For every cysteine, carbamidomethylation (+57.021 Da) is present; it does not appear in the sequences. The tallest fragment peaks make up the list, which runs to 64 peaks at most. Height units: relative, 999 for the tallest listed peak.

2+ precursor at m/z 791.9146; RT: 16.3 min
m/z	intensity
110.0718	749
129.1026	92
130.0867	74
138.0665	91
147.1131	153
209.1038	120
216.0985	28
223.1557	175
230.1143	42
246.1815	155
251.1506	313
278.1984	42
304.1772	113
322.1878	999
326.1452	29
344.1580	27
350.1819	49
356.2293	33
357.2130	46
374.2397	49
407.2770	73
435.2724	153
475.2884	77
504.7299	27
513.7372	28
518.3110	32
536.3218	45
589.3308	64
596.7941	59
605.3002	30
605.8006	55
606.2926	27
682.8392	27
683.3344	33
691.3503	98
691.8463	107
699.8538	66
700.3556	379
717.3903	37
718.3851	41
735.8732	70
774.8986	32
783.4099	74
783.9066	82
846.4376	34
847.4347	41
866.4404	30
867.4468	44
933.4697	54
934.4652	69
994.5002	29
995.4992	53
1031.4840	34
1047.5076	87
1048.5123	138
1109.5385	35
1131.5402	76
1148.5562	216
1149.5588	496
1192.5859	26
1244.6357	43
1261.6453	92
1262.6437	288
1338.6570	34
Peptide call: LAHLTNSEQNTQVK - 0.99
Monoisotopic mass: 1581.8111 Da
Mass error: +2.2 ppm
Backbone bonds with an ion: 12 of 13
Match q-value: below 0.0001
Neutral mass: 1581.815 Da
Stretches of unproven order: L1-A2
Peak labels:
- imm. H, 110.0718
- y(1)-H2O, 129.1026
- y(1)-NH3, 130.0867
- y(1), 147.1131
- internal AH, 209.1038
- internal TN, 216.0985
- internal HL-CO, 223.1557
- internal TQ, 230.1143
- y(2), 246.1815
- internal HL, 251.1506
- b(3)-H2O, 304.1772
- b(3), 322.1878
- internal QNT-H2O, 326.1452
- internal QNT, 344.1580
- y(3)-H2O, 356.2293
- y(3)-NH3, 357.2130
- y(3), 374.2397
- a(4), 407.2770
- b(4), 435.2724
- y(4), 475.2884
- b(5)-H2O, 518.3110
- b(5), 536.3218
- y(5), 589.3308
- b(11)++, 605.3002
- y(12)++, 699.8538
- y(6), 717.3903
- y(7), 846.4376
- b(8), 866.4404
- y(8), 933.4697
- b(9), 994.5002
- y(9), 1047.5076
- y(10)-NH3, 1131.5402
- y(10), 1148.5562
- y(11), 1261.6453

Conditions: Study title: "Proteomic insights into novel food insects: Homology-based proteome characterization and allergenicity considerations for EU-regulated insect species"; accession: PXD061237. Sample details: material: dried whole insect powder. Proteins were cut into peptides with trypsin. The instrument in this experiment was Q Exactive HF.